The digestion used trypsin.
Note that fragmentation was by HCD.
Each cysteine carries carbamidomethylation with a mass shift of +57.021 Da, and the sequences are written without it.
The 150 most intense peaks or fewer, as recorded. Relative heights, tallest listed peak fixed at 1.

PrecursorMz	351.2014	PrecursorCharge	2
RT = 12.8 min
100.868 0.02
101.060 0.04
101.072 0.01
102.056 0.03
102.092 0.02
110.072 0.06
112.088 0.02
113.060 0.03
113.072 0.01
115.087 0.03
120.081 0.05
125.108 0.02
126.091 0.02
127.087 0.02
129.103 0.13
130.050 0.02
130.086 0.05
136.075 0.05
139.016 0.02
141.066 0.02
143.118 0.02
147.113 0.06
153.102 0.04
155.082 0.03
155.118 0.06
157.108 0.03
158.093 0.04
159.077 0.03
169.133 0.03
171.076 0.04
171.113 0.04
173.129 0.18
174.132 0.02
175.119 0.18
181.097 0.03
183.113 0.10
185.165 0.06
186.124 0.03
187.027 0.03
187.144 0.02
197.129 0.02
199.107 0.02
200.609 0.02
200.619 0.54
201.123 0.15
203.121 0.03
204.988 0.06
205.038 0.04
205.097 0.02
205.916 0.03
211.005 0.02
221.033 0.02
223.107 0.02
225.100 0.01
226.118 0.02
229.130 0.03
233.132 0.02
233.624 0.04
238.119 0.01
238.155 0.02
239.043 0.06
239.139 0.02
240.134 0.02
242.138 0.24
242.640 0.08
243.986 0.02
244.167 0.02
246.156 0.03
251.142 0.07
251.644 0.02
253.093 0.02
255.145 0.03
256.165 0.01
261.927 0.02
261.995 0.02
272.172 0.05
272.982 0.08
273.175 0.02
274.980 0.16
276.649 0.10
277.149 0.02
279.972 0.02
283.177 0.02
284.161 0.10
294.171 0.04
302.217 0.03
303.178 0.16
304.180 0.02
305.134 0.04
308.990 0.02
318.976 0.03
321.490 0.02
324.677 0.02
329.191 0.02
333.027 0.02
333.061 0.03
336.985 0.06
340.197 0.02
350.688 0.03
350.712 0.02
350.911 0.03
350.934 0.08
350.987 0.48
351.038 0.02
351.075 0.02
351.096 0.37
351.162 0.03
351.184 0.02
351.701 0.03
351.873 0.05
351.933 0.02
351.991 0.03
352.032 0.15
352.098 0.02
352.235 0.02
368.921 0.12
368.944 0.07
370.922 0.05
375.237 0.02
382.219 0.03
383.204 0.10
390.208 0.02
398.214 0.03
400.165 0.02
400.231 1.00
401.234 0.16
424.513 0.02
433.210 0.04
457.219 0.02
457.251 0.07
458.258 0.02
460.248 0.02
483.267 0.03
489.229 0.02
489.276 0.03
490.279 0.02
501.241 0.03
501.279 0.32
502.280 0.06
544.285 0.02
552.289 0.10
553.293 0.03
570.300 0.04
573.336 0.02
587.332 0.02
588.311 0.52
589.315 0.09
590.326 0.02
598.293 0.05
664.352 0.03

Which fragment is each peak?
175.119 y1; 246.156 y2; 303.178 y3; 400.231 y4; 200.619 y4++; 501.279 y5; 251.142 y5++; 588.311 y6; 201.123 b2; 157.108 y1-H2O; 158.093 y1-NH3; 229.130 y2-NH3; 382.219 y4-H2O; 383.204 y4-NH3; 483.267 y5-H2O; 242.138 y5-H2O++; 570.300 y6-H2O; 183.113 b2-H2O; 284.161 b3-H2O; 173.129 a2; 127.087 internal PG-CO; 155.082 internal PG; 171.113 internal TP-CO; 181.097 internal TP-H2O; 199.107 internal TP; 226.118 internal PGA; 112.088 immonium R-NH3; 174.132 a2 isotope; 242.640 y5-H2O++ isotope; 251.644 y5++ isotope; 304.180 y3 isotope; 401.234 y4 isotope; 502.280 y5 isotope; 589.315 y6 isotope

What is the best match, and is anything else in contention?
{"LSTPGAR": 0.99}

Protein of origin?
DNA replication licensing factor MCM6 (MCM6, Q14566), residues 257 to 263.